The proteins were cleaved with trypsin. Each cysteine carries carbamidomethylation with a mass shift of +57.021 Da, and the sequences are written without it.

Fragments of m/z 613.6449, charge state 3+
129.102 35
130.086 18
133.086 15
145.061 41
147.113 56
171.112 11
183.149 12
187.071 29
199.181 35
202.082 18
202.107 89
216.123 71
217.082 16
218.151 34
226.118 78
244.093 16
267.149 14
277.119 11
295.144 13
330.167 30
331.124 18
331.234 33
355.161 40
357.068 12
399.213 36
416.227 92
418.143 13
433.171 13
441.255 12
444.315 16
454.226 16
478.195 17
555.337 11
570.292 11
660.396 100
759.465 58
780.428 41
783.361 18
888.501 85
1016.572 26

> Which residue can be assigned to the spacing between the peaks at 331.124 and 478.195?
Spacing 147.071 -> phenylalanine (F), residue mass 147.068.

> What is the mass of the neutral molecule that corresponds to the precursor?
Mass (neutral) 1837.913 Da, computed as (m/z − 1.00728) × 3.

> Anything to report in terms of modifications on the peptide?
No, there is none to report.

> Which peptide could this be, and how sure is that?
SGGEFFTPQEVSELLAK
Probability correct: 99%
Could also be: none found

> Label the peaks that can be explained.
129.102 y_1-H2O
130.086 y_1-NH3
145.061 b_2
147.113 y_1
202.082 b_3
218.151 y_2
244.093 int(GGE)
330.167 int(SEL)
331.124 b_4
331.234 y_3
355.161 int(PQE)
444.315 y_4
478.195 b_5
660.396 y_6
759.465 y_7
888.501 y_8
1016.572 y_9

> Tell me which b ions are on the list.
b2, b3, b4 and b5.

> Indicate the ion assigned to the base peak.
The peak at m/z 660.396 belongs to y_6, i.e. the last 6 residues (SELLAK), charge 1+.

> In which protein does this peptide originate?
site-specific DNA-methyltransferase (adenine-specific) (EGM89_01885, A0AB74KQ53, Helicobacter pylori), residues 208 to 224; number of other genes with the same peptide: 24.

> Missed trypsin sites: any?
Missed sites: 0.